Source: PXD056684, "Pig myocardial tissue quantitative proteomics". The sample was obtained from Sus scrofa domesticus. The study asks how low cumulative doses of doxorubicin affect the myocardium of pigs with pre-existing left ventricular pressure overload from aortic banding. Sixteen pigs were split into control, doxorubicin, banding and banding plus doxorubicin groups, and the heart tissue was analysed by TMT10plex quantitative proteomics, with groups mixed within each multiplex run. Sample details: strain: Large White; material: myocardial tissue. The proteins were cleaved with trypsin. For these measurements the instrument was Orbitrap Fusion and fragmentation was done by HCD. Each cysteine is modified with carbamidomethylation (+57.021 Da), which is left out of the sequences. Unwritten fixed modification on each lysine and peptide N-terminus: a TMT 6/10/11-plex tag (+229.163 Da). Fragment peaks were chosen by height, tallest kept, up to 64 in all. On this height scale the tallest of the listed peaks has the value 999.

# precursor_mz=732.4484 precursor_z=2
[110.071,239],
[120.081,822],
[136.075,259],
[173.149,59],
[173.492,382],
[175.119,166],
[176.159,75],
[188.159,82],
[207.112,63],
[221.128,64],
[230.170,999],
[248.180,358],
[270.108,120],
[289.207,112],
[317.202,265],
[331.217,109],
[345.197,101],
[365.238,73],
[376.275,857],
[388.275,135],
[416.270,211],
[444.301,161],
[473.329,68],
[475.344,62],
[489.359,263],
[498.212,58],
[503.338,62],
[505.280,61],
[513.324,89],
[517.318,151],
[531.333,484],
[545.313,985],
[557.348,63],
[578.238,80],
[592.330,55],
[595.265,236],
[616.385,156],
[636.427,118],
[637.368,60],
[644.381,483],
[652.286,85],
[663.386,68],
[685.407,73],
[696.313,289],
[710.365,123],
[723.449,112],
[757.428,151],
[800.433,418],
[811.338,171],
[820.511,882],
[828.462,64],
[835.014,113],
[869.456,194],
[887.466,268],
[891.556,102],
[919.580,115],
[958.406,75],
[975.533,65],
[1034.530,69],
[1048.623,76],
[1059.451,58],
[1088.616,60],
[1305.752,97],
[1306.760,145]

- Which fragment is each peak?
  230.170 (whole tag), 545.313 (b3), 820.511 (y5), 376.275 (y1), 120.081 (Imm-F), 644.381 (b4), 317.202 (b1), 489.359 (y2), 416.270 (b2), 616.385 (a4), 517.318 (a3), 388.275 (a2), 636.427 (y3), 919.580 (y6), 289.207 (a1), 1048.623 (y7), 975.533 (b7), 828.462 (b6), 1088.616 (b8)

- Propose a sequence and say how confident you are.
  - SVEVPSFLK (confidence 99%)

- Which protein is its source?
  Sorbin and SH3 domain containing 2 (A0A8D1EKN5), residues 213 to 221 (shared; other genes: 7).

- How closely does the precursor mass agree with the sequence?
  By calculation the m/z is 732.4473, which means an error of +1.5 ppm.

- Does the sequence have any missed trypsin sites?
  None present.